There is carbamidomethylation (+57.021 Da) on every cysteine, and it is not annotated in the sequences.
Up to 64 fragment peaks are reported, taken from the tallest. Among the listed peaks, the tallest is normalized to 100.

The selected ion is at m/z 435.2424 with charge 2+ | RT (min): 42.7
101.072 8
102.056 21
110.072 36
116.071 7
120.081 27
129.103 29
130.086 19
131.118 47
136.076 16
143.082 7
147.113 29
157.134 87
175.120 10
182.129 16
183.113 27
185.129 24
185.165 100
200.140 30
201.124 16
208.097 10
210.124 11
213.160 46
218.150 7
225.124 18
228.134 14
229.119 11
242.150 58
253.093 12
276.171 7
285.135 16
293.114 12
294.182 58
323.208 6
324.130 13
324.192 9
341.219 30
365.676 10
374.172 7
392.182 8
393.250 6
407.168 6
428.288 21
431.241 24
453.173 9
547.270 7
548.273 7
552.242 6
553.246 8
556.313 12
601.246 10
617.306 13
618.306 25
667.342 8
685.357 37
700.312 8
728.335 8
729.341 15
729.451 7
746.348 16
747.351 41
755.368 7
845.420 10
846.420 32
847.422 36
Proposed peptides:
1) ALEYVFK - very high, 99%
Mods: none
Elemental formula: C43H64N8O11
Monoisotopic mass: 868.4695 Da
Error: +0.9 ppm
Bonds covered: 5 of 6
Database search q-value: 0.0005
From protein: Dedicator of cytokinesis protein 2 (Dock2, Q8C3J5)
Position in protein: 739-745
Measured neutral mass: 868.470 Da
Residues the ladder does not order: A1-L2
Ions assigned: immonium E = 102.056; immonium F = 120.081; y1-H2O = 129.103; y1-NH3 = 130.086; immonium Y = 136.076; y1 = 147.113; a2 = 157.134; b2 = 185.129; y2-H2O = 276.171; y2 = 294.182; internal EYV-H2O = 374.172; internal EYV = 392.182; y3 = 393.250; y4 = 556.313; y5-H2O = 667.342; y5 = 685.357

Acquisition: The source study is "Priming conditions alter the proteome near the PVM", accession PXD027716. Species sampled: Mus musculus. Sample conditions: strain: T. gondii ME49 expressing GFP and luciferase; material: bone marrow-derived dendritic cells; treatment: Toxoplasma gondii infection; time: 2 h post-infection. Digestion: trypsin. The peptide ions were fragmented by HCD; the mass spectrometer was Q Exactive HF.